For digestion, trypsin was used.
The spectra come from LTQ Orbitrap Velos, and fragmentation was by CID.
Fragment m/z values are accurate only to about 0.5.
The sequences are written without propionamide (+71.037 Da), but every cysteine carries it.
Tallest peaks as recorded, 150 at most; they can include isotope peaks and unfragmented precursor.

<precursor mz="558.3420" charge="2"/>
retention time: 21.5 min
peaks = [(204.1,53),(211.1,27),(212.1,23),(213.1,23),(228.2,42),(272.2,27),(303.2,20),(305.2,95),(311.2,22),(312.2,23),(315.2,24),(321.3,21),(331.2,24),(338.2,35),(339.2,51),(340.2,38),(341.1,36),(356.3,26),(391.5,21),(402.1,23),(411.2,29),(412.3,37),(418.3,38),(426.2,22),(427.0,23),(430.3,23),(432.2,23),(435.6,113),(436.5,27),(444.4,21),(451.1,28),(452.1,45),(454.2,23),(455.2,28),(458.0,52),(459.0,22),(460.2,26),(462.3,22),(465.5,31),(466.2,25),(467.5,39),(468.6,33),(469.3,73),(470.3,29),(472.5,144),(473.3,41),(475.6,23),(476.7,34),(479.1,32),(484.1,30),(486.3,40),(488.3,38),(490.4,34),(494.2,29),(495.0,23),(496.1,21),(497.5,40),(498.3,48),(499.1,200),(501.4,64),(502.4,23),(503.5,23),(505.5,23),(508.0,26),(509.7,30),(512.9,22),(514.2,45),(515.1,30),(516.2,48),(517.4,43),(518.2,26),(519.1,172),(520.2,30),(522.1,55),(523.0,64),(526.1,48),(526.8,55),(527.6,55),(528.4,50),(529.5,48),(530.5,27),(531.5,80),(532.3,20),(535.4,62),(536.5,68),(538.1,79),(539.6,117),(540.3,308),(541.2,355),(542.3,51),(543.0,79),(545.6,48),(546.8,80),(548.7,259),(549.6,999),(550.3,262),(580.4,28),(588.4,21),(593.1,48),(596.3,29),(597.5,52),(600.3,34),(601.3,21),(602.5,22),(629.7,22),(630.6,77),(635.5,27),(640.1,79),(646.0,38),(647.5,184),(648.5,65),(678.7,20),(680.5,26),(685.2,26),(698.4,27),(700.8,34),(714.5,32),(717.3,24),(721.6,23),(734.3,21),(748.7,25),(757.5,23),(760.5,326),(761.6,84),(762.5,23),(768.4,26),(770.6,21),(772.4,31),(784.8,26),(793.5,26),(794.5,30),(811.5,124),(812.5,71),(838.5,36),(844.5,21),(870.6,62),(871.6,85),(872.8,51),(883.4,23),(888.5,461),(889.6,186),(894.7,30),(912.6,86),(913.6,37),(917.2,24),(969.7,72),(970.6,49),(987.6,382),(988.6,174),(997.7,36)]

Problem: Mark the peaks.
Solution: 204.1 = y2 +GK, 305.2 = y3 +T, 418.3 = y4 +L, 647.5 = y6 +QT, 760.5 = y7 +I, 888.5 = y8 +Q, 987.6 = y9 +V, 228.2 = b2 +KV, 356.3 = b3 +Q, 469.3 = b4 +I, 597.5 = b5 +Q, 698.4 = b6 +T, 811.5 = b7 +L, 912.6 = b8 +T, 870.6 = y8-H2O, 871.6 = y8-NH3, 211.1 = b2-NH3, 338.2 = b3-H2O, 339.2 = b3-NH3, 793.5 = b7-H2O, 794.5 = b7-NH3, 549.6 = prec-H2O²⁺, 470.3 = b4 iso1, 648.5 = y6 iso1, 761.6 = y7 iso1, 812.5 = b7 iso1, 889.6 = y8 iso1, 913.6 = b8 iso1, 988.6 = y9 iso1

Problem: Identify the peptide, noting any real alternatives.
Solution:
#1 KVQIQTLTGK | firm

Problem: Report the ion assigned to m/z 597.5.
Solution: It is b5 at m/z 597.5: the first 5 residues (KVQIQ), charge 1+.

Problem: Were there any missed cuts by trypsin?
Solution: Count: 1. Location: after K1.